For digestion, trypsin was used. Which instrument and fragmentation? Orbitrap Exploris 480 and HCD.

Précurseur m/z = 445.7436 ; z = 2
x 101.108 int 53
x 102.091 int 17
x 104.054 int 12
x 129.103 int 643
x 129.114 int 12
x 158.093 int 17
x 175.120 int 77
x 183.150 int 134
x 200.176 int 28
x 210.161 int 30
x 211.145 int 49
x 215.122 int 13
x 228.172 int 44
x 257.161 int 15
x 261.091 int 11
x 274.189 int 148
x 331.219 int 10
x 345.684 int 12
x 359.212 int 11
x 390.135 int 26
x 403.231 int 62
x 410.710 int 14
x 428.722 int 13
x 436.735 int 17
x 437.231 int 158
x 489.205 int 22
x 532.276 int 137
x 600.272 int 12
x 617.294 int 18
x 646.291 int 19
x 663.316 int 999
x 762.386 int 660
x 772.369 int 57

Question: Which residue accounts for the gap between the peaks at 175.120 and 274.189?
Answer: A gap of 99.069 fits valine (V), residue mass 99.068.

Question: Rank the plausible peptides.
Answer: {"KVMEEVR": 0.99}

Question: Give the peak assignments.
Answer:
m/z 101.108: a1
m/z 104.054: immonium M
m/z 129.114: immonium R
m/z 158.093: y1-17
m/z 175.120: y1
m/z 200.176: a2
m/z 210.161: b2-18
m/z 211.145: b2-17
m/z 228.172: b2
m/z 257.161: y2-17
m/z 261.091: int(ME)
m/z 274.189: y2
m/z 331.219: a3
m/z 359.212: b3
m/z 390.135: int(MEE)
m/z 403.231: y3
m/z 436.735: prec-18^2
m/z 437.231: prec-17^2
m/z 489.205: int(VMEE)
m/z 532.276: y4
m/z 600.272: b5-17
m/z 617.294: b5
m/z 646.291: y5-17
m/z 663.316: y5
m/z 762.386: y6

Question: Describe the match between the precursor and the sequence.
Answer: By calculation the m/z is 445.7418, which means an error of +3.9 ppm.